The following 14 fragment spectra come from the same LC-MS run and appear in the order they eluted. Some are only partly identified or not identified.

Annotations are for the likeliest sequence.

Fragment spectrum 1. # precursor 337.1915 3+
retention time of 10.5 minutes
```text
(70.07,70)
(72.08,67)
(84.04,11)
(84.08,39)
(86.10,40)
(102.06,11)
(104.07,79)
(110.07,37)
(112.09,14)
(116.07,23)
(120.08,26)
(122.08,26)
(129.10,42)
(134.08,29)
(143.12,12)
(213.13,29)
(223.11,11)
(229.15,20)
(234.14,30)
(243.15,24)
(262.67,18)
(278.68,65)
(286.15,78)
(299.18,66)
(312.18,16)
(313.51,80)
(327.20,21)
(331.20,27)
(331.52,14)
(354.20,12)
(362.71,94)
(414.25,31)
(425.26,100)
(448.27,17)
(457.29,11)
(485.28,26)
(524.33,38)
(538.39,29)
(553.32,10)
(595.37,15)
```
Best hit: no reliable match
Measured neutral mass: 1008.553 Da
A peptide near this m/z would explain some peaks: REKAVHRL [z=3] - 286.15 [b_2]; 414.25 [b_3]; 425.26 [y_3]; 485.28 [b_4]; 524.33 [y_4]; 595.37 [y_5]

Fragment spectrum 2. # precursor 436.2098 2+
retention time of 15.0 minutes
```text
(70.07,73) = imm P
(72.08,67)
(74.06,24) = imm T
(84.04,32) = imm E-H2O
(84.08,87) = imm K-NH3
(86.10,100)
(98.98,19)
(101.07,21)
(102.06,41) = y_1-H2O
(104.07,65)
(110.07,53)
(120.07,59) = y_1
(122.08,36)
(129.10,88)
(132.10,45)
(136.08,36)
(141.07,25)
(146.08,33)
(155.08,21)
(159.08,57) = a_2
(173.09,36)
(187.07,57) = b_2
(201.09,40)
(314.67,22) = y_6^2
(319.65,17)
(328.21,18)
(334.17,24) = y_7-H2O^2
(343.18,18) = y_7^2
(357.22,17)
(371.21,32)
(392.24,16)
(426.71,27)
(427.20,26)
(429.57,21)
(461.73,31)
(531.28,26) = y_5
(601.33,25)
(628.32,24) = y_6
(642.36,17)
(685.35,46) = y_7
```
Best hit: GEGPGPKET
Conf.: moderate
Not ruled out: nothing close
Measured neutral mass: 870.405 Da

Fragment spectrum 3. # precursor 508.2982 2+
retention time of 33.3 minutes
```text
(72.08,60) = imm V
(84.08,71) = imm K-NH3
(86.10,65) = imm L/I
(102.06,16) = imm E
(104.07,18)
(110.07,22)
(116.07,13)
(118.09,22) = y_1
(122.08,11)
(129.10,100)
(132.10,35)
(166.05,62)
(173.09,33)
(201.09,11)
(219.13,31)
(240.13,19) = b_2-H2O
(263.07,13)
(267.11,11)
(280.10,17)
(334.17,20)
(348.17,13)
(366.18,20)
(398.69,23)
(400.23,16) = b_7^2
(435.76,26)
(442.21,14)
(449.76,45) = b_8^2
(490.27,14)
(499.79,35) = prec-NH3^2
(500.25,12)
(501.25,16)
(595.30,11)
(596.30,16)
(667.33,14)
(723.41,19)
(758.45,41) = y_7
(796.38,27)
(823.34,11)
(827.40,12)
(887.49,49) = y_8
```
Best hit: KENGRTLVV
Conf.: strong
Not ruled out: nothing close
Molecular formula: C43H78N14O14
Bond coverage: 4 of 8
Source protein: Lysine-specific demethylase 3B (KDM3B, Q7LBC6)
Taxon: Homo sapiens
Measured neutral mass: 1014.582 Da
Order not fixed by the main ion series: N3-L7

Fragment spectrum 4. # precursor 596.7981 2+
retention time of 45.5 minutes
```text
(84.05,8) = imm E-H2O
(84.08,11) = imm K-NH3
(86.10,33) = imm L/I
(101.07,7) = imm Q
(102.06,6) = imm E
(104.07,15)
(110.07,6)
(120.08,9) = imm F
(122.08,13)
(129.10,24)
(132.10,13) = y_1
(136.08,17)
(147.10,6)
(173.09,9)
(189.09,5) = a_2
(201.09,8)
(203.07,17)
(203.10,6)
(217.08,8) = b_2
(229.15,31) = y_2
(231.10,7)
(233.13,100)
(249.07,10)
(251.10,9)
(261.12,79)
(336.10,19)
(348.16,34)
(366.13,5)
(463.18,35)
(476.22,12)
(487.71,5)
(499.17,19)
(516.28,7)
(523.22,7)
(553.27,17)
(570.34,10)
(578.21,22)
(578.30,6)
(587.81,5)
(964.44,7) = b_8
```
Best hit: SEFQKNTEPL
Conf.: weak
Not ruled out: nothing close
Measured neutral mass: 1191.582 Da

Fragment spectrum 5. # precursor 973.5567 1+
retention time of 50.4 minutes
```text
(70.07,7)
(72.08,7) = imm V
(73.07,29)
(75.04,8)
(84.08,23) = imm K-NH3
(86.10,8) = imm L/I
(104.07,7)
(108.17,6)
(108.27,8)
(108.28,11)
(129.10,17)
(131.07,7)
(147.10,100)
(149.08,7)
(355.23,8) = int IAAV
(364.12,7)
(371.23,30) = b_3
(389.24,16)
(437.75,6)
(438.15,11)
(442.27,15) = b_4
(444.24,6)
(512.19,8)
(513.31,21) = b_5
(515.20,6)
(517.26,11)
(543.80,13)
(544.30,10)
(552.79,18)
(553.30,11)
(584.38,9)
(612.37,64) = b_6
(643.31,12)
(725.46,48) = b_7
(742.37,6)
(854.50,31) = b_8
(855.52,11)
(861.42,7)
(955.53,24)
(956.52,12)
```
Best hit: KEIAAVIET
Conf.: strong
Not ruled out: nothing close
Molecular formula: C43H76N10O15
Bond coverage: 6 of 8
Source protein: COMM domain-containing protein 6 (COMMD6, Q7Z4G1)
Taxon: Homo sapiens
Measured neutral mass: 972.549 Da
Order not fixed by the main ion series: K1-I3

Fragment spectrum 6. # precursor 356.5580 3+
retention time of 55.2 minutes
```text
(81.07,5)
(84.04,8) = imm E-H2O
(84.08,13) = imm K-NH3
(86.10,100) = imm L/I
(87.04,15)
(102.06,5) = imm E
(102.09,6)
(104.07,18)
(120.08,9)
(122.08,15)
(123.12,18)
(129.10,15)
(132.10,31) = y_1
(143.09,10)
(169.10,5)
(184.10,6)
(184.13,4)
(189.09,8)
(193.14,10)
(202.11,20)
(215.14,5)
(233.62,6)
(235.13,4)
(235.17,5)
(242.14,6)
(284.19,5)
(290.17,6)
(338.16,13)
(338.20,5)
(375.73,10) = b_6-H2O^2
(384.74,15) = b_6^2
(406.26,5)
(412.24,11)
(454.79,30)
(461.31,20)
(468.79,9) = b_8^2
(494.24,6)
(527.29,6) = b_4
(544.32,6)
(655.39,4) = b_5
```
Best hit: RELQKLPAL
Conf.: moderate
Not ruled out: nothing close
Measured neutral mass: 1066.652 Da

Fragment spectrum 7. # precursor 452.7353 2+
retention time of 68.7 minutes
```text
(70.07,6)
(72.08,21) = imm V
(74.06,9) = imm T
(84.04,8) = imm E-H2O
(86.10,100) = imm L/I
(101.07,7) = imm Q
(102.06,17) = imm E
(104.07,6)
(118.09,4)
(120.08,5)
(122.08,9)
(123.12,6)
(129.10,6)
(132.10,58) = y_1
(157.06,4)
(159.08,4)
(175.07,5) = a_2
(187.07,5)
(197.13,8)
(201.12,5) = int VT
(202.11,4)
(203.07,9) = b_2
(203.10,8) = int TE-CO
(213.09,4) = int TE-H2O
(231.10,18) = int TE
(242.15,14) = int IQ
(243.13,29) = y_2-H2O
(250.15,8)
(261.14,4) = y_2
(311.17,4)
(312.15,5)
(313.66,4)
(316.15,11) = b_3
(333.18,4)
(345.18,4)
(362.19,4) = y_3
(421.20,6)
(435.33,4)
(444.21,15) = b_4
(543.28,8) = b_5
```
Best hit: SDIQVTEL
Conf.: strong
Not ruled out: nothing close
Molecular formula: C38H65N9O16
Bond coverage: 6 of 7
Source protein: E3 ubiquitin-protein ligase HERC2 (HERC2, O95714)
Taxon: Homo sapiens
Measured neutral mass: 903.456 Da
Order not fixed by the main ion series: S1-D2

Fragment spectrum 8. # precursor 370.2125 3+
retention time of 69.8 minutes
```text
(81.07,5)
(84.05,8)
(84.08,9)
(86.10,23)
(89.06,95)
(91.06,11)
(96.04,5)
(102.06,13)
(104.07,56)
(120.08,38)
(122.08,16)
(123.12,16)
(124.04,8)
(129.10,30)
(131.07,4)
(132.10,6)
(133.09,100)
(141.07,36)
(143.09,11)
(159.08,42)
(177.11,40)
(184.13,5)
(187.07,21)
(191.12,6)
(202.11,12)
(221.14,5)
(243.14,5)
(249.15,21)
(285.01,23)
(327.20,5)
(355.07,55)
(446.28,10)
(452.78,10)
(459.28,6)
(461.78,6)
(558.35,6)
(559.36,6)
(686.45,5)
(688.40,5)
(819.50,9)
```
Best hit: unidentified
Measured neutral mass: 1107.616 Da

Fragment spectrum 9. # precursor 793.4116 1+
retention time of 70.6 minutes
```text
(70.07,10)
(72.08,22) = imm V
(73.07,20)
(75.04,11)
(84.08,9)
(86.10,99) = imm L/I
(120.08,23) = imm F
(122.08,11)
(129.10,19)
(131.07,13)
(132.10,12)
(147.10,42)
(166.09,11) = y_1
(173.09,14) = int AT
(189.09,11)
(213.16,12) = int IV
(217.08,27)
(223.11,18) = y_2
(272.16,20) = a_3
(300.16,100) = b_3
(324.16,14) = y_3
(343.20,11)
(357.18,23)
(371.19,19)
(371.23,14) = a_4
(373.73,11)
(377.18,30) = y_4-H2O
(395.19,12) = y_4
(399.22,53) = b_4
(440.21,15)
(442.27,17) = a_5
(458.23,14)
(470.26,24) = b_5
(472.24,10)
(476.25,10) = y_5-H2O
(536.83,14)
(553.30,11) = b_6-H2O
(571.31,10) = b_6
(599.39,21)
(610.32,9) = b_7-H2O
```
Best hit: ADIVATGF
Conf.: strong
Not ruled out: nothing close
Molecular formula: C36H56N8O12
Bond coverage: 5 of 7
Measured neutral mass: 792.404 Da
Order not fixed by the main ion series: A1-I3

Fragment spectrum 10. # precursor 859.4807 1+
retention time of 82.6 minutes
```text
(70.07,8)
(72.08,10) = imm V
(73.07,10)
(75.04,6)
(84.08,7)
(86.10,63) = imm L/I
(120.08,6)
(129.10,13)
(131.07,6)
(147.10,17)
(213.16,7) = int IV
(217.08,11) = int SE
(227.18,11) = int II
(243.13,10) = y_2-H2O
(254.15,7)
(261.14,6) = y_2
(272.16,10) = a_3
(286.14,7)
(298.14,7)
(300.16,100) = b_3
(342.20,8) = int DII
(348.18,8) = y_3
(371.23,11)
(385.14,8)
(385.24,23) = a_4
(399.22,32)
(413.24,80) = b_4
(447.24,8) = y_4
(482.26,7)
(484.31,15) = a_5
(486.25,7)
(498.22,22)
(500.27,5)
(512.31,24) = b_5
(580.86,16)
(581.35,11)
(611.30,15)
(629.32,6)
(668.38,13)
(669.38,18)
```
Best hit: ADIIVSEL
Conf.: weak
Not ruled out: VEALSVEL - weak
The evidence is split between these peptides.
Measured neutral mass: 858.473 Da

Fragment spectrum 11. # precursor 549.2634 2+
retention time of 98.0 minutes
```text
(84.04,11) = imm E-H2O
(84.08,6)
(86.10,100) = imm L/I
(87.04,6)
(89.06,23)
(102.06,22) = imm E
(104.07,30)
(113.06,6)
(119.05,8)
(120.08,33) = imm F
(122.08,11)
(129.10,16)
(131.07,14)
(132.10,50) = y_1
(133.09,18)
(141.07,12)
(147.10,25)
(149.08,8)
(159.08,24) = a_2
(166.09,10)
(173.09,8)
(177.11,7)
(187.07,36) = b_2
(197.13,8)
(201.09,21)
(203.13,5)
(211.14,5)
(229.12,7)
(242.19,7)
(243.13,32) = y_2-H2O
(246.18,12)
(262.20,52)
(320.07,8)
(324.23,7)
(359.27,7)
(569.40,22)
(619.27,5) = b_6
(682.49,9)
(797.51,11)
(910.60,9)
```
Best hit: GEATM(ox)LFAEL
Conf.: weak
Not ruled out: nothing close
Measured neutral mass: 1096.512 Da
Probably mixed in: GELDLPILKV [z=2] - 246.18 [y_2]; 359.27 [y_3]; 569.40 [y_5]; 682.49 [y_6]; 797.51 [y_7]; 910.60 [y_8]

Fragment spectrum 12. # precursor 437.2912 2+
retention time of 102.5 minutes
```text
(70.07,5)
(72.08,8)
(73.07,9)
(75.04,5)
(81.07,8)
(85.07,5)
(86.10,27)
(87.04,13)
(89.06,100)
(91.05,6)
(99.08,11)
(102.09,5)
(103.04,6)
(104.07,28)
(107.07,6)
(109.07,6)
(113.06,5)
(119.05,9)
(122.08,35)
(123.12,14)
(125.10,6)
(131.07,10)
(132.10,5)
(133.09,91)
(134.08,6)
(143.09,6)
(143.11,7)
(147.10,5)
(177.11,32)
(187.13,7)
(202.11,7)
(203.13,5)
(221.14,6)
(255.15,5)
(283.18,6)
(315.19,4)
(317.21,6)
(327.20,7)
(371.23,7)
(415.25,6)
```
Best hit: no confident match
Measured neutral mass: 872.568 Da

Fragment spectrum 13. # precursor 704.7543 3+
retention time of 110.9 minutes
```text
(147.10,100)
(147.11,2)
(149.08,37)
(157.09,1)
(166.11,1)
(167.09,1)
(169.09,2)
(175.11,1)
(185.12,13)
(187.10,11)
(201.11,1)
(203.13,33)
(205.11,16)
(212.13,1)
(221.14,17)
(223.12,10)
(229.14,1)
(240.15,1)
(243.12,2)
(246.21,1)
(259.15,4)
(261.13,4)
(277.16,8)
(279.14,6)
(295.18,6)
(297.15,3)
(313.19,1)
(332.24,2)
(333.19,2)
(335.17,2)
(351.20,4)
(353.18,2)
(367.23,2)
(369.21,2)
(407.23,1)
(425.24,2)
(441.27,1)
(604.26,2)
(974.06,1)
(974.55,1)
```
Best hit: no reliable match
Measured neutral mass: 2111.241 Da

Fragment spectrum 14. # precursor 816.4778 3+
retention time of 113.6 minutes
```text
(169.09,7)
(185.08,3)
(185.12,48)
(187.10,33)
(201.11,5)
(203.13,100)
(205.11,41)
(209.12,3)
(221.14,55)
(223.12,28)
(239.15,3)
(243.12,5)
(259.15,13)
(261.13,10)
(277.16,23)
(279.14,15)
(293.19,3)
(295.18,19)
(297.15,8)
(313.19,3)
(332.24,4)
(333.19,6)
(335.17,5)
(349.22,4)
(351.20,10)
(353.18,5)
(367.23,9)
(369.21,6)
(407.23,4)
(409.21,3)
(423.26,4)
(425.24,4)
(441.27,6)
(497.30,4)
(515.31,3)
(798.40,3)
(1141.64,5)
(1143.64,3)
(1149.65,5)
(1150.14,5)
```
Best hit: unassigned
Measured neutral mass: 2446.412 Da

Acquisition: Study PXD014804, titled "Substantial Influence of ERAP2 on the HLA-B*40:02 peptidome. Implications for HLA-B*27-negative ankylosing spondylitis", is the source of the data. Sample: Homo sapiens. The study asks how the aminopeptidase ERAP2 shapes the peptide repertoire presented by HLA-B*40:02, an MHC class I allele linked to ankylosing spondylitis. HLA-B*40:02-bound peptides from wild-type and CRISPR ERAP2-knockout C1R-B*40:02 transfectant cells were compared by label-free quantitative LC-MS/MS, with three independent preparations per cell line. HLA class I peptides immunopurified from 1x10^9 cells with W6/32 antibody, eluted with 1% TFA, 5 kDa filtered; Reprosil C18-Aqua capillary column, 180 min 7-40% acetonitrile gradient, Q Exactive Plus data-dependent MS/MS. Conditions of this sample: strain: HMy2.C1R transfected with HLA-B*40:02; material: B lymphoblastoid cells; extract: HLA class I-bound peptides (W6/32 immunoaffinity, acid elution). Protease: none. Fragmentation technique: HCD.